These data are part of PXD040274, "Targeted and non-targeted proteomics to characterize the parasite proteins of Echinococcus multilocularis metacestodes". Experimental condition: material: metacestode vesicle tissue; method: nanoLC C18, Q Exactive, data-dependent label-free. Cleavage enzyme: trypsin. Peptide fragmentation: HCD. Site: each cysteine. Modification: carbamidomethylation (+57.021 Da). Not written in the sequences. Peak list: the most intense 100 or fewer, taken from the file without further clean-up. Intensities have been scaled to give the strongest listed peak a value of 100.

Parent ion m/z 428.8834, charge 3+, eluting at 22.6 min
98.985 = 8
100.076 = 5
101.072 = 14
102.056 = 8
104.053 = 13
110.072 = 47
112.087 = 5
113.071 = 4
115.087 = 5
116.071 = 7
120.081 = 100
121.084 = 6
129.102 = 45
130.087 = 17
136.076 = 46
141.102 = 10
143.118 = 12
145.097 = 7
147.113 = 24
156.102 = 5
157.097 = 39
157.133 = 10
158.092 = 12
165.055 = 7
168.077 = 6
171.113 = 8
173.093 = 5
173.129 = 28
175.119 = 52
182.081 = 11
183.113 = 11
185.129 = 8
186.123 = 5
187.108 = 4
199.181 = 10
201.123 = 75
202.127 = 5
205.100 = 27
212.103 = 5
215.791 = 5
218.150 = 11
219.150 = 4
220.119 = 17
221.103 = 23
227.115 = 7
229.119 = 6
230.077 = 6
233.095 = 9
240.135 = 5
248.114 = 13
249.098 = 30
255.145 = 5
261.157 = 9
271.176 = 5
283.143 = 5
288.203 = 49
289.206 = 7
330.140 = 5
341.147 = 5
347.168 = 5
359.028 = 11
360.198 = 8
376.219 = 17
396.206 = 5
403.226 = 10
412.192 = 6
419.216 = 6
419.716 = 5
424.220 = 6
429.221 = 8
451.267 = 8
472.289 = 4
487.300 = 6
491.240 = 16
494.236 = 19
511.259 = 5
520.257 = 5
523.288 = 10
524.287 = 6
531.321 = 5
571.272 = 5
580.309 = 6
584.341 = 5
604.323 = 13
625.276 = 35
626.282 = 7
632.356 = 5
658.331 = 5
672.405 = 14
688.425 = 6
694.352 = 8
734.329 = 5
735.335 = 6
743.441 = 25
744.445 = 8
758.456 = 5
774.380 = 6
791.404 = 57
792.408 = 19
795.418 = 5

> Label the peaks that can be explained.
175.119 y1+ +R, 288.203 y2+ +I, 451.267 y3+ +Y, 580.309 y4+ +E, 694.352 y5+ +N, 791.404 y6+ +P, 396.206 y6++, 229.119 b2+ +DL, 494.236 b4+ +QH, 158.092 y1-NH3+, 271.176 y2-NH3+, 774.380 y6-NH3+, 520.257 y8-NH3++, 201.123 a2+, 341.147 internal PNE, 101.072 Q immonium, 102.056 E immonium, 110.072 H immonium, 112.087 R-NH3 immonium, 136.076 Y immonium, 202.127 a2+ M+1, 289.206 y2+ M+1, 792.408 y6+ M+1

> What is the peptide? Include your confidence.
DLQHPNEYIR (high, 99%)
Likely co-fragmented peptide: LAGKDVVLMQGR, charge 3, m/z 429.58; its peaks: 185.129 b2+, 360.198 y3+, 491.240 y4+, 584.341 b6+, 604.323 y5+